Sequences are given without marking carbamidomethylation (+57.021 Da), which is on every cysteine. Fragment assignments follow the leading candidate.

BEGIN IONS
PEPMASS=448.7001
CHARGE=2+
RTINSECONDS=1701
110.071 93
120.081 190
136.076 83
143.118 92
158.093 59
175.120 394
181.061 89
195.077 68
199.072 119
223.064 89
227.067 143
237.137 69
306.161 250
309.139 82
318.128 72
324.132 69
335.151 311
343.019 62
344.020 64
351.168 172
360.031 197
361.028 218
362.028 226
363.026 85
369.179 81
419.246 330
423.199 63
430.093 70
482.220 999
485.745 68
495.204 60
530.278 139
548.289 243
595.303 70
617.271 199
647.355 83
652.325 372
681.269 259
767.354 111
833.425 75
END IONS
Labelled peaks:
175.120 y1 +R
335.151 y2 +C
482.220 y3 +F
595.303 y4 +L
652.325 y5 +G
767.354 y6 +D
158.093 y1-NH3
318.128 y2-NH3
227.067 b2-H2O
120.081 imm. F
Suggested sequence: EDGLFCR
ID confidence: 99%
PTMs: only the fixed ones; Explained intensity: 42%; Backbone bonds with an ion: 6 of 6; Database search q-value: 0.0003; Protein match: Insulin gene enhancer protein ISL-1 (ISL1, P61371); Organism: Homo sapiens; Observed mass: 895.386 Da; Order not fixed by the main ion series: none

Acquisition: Sample origin: Homo sapiens. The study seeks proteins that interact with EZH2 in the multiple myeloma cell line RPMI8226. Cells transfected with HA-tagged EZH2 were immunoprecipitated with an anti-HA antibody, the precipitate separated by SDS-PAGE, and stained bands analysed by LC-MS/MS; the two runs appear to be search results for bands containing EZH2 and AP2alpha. The sample: strain: RPMI8226; material: myeloma cell line immunoprecipitate; genotype: transfected with HA-EZH2 plasmid; treatment: anti-HA immunoprecipitation (bait HA-EZH2); extract: anti-HA immunoprecipitate, SDS-PAGE gel band, trypsin digest. The protease here was trypsin. Instrument and fragmentation method: LTQ Orbitrap, HCD.